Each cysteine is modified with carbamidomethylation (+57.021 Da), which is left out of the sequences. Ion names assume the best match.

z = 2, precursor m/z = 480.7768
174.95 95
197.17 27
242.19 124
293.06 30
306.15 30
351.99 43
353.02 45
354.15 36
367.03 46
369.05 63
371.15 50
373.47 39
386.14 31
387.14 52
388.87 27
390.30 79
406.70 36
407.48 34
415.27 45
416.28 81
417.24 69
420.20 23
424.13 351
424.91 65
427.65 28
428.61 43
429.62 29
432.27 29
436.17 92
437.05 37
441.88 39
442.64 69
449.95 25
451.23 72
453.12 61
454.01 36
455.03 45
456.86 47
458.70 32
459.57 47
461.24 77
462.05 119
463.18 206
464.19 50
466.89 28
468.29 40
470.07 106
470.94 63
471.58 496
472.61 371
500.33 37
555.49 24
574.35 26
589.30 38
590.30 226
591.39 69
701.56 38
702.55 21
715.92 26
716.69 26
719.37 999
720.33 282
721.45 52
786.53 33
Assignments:
y1 +R	174.95
y3 +SK	390.30
y4 +A	461.24
y5 +E	590.30
y6 +E	719.37
y7++ +K	424.13
b2 +LK	242.19
b3 +E	371.15
b4 +E	500.33
precursor-H2O++	471.58
y5 M+1	591.39
y6 M+1	720.33
Hits: {"LKEEASKR": "99%"}
PTMs: none
Molecular formula: C40H73N13O14
Theoretical neutral mass: 959.5400 Da
Explained intensity: 51%
Observed mass: 959.539 Da
Order taken from the database: S6-K7

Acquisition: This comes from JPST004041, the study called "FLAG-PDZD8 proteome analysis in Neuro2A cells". Biological source: Mus musculus. The sample: strain: Neuro2A; material: cells; extract: anti-FLAG immunoprecipitate, SDS-PAGE. Peptides were generated by digestion with trypsin. Instrument for these spectra: LTQ Orbitrap. Fragment m/z values are accurate only to about 0.5.